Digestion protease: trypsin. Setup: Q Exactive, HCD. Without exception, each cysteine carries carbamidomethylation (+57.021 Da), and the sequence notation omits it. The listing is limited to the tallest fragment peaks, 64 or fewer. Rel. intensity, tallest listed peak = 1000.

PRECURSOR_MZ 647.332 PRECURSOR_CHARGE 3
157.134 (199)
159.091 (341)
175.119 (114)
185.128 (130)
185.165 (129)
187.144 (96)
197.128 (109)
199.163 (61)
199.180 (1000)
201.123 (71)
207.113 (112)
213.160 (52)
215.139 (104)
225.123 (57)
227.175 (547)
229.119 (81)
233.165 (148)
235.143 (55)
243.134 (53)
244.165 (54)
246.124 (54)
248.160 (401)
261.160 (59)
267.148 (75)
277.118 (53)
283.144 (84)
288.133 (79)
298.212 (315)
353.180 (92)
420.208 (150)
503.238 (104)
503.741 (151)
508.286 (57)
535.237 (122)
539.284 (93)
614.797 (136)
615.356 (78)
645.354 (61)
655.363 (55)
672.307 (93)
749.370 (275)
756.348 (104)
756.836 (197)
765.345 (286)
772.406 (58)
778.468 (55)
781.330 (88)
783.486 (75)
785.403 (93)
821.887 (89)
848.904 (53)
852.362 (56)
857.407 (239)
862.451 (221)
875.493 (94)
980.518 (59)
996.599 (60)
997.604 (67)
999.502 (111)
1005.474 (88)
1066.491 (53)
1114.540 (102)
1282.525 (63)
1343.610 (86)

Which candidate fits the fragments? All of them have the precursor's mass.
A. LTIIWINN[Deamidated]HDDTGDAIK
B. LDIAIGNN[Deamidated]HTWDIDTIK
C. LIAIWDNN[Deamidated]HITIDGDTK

Answer: C (LIAIWDNN[Deamidated]HITIDGDTK).

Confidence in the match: fairly confident, 85%
Runners-up: LIAIWDN[Deamidated]NHITIDGDTK (doubtful, 15%)
Peak labels, taking the likeliest candidate:
157.134 → int(IA-CO)
159.091 → imm W
185.128 → int(IA)
187.144 → int(IT-CO)
197.128 → int(IT-H2O)
199.180 → a2
201.123 → int(ID-CO)
215.139 → int(IT)
227.175 → b2
229.119 → int(ID)
248.160 → y2
298.212 → b3
420.208 → y4
535.237 → y5
614.797 → y11^2
672.307 → y12^2
749.370 → y7
756.348 → y13-H2O^2
756.836 → y13-NH3^2
765.345 → y13^2
821.887 → y14^2
848.904 → y15-NH3^2
857.407 → y15^2
862.451 → y8
999.502 → y9
1114.540 → y10
1343.610 → y12